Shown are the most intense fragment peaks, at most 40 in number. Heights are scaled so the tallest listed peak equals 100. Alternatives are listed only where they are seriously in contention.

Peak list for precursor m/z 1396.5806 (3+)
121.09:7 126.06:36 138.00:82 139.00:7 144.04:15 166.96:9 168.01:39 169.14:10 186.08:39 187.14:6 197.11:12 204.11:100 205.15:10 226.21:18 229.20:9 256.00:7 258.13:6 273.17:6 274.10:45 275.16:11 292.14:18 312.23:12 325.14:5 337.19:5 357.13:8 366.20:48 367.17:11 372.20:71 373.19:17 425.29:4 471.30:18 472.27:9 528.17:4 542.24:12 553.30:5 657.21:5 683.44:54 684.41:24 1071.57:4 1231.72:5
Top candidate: unassigned

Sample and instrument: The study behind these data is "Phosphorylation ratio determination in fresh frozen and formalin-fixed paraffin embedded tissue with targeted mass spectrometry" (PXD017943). The sample was obtained from Homo sapiens. Conditions of this sample: material: fresh frozen brain tissue; clinical group: normal brain. The mass spectrometer was Orbitrap Fusion Lumos. Low-resolution MS/MS; allow 0.5 m/z on fragment masses.